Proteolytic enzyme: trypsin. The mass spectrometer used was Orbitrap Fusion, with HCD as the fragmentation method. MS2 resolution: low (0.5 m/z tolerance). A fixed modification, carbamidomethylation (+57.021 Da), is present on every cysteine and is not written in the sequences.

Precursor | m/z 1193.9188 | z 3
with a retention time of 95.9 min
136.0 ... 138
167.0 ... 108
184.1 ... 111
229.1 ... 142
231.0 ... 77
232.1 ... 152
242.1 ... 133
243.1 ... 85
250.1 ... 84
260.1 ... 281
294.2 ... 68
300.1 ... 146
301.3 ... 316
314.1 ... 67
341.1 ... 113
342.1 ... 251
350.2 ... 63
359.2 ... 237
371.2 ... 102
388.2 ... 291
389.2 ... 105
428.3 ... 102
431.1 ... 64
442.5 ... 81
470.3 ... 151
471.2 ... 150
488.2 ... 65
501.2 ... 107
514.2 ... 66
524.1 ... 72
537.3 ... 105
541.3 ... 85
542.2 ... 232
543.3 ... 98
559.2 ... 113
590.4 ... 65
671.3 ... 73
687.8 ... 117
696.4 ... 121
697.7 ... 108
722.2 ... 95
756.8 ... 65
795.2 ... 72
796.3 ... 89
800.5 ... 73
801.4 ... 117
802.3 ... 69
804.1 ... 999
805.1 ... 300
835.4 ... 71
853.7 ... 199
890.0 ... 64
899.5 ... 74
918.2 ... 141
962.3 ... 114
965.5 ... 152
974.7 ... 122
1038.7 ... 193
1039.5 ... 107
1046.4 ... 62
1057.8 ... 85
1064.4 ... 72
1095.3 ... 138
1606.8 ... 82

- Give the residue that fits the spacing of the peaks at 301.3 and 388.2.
  Subtraction gives 86.9, which matches the residue mass of serine (S) (87.0).

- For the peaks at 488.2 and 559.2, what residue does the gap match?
  The two peaks differ by 71.0; this matches alanine (A), residue mass 71.0.

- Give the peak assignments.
  y3 +PGK at 301.3, y4 +S at 388.2, y5 +I at 501.2, y7 +GI at 671.3, y15 at 1606.8, y15++ at 804.1, y16++ +V at 853.7, y17++ +E at 918.2, y18++ +L at 974.7, y20++ +GA at 1038.7, y21++ +I at 1095.3, y23+++ +NV at 801.4, b2 +QM at 260.1, b3 +V at 359.2, b4 +E at 488.2, b5 +A at 559.2, b6 +Y at 722.2, b9 +DQV at 1064.4, b13++ at 696.4, y4-NH3 at 371.2, b2-H2O at 242.1, b3-H2O at 341.1, b3-NH3 at 342.1, b4-H2O at 470.3, b5-H2O at 541.3, b5-NH3 at 542.2, b9-H2O at 1046.4, a2 at 232.1, b8 or y18-H2O++ at 965.5, Y immonium at 136.0, y4 M+1 at 389.2, b5-NH3 M+1 at 543.3

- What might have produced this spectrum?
  QMVEAYDQVGGNVIGALEVPDSETDKYGIISPGK
Est. probability: 0.99

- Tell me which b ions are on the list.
  b2, b3, b4, b5, b6, b9 and b13.

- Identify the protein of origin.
  UTP--glucose-1-phosphate uridylyltransferase (galU, A0A147J8P4, Sphingomonas sanguinis), residues 143 to 176 (shared; other genes: 1).

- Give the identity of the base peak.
  That peak, m/z 804.1, is y15++: the last 15 residues (PDSETDKYGIISPGK), charge 2+.

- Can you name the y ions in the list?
  y3, y4, y5, y7, y15, y16, y17, y18, y20, y21 and y23.